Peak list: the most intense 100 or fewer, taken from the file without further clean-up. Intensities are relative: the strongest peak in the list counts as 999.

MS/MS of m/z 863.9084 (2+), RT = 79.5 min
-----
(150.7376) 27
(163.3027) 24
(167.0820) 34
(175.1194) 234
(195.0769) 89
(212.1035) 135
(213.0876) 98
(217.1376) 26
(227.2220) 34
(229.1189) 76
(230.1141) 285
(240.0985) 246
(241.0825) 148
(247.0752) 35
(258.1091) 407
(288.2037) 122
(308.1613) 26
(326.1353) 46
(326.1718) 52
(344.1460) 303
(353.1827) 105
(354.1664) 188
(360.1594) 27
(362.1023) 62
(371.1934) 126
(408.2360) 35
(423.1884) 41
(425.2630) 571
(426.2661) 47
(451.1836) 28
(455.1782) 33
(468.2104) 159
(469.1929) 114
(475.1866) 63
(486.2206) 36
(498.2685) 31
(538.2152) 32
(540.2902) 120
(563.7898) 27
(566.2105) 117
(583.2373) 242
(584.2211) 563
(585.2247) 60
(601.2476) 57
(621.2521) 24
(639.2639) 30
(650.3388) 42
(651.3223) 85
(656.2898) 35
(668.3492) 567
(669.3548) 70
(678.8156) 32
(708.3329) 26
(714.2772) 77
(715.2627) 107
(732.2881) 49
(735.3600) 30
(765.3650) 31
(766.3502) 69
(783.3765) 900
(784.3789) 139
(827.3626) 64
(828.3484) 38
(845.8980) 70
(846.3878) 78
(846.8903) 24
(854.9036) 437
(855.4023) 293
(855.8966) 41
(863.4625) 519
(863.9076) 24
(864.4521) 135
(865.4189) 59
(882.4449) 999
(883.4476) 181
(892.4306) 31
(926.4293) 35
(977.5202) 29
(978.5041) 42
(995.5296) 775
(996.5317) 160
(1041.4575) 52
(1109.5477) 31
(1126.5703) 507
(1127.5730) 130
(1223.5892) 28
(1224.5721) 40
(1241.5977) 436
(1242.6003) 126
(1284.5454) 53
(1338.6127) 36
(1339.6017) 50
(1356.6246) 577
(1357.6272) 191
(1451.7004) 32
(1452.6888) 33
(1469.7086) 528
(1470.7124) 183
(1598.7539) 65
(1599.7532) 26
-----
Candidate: QELDDMLVDQDHLR
Probability correct: 0.99
Modified residues: none | Molecular formula: C71H115N21O27S | Calculated monoisotopic mass: 1725.7992 Da | Share of listed intensity explained: 87% | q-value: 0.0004 | Observed mass: 1725.802 Da
Annotated peaks: 175.1194 = y1; 229.1189 = int(LD); 230.1141 = a2; 240.0985 = b2-H2O; 241.0825 = b2-NH3; 247.0752 = int(DM); 258.1091 = b2; 288.2037 = y2; 344.1460 = int(LDD); 353.1827 = b3-H2O; 354.1664 = b3-NH3; 360.1594 = int(DML); 362.1023 = int(DDM); 371.1934 = b3; 408.2360 = y3-NH3; 425.2630 = y3; 426.2661 = y3 iso1; 468.2104 = b4-H2O; 469.1929 = b4-NH3; 475.1866 = int(LDDM); 486.2206 = b4; 498.2685 = y8^2+; 540.2902 = y4; 563.7898 = y9^2+; 583.2373 = b5-H2O; 584.2211 = b5-NH3; 585.2247 = b5-NH3 iso1; 601.2476 = b5; 650.3388 = y5-H2O; 651.3223 = y5-NH3; 668.3492 = y5; 669.3548 = y5 iso1; 678.8156 = y11^2+; 714.2772 = b6-H2O; 715.2627 = b6-NH3; 732.2881 = b6; 735.3600 = y12^2+; 765.3650 = y6-H2O; 766.3502 = y6-NH3; 783.3765 = y6; 784.3789 = y6 iso1; 827.3626 = b7-H2O; 828.3484 = b7-NH3; 854.9036 = parent-H2O^2+; 855.4023 = parent-H2O^2+ iso1; 855.8966 = parent-H2O^2+ iso2; 863.9076 = parent^2+; 882.4449 = y7; 883.4476 = y7 iso1; 926.4293 = b8-H2O; 977.5202 = y8-H2O; 978.5041 = y8-NH3; 995.5296 = y8; 996.5317 = y8 iso1; 1041.4575 = b9-H2O; 1109.5477 = y9-NH3; 1126.5703 = y9; 1127.5730 = y9 iso1; 1223.5892 = y10-H2O; 1224.5721 = y10-NH3; 1241.5977 = y10; 1242.6003 = y10 iso1; 1284.5454 = b11-H2O; 1338.6127 = y11-H2O; 1339.6017 = y11-NH3; 1356.6246 = y11; 1357.6272 = y11 iso1; 1451.7004 = y12-H2O; 1452.6888 = y12-NH3; 1469.7086 = y12; 1470.7124 = y12 iso1; 1598.7539 = y13; 1599.7532 = y13 iso1

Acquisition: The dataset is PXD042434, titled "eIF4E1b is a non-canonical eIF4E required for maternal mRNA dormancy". The sample material stems from Danio rerio. Protein cleavage by trypsin. How were the ions fragmented? By HCD.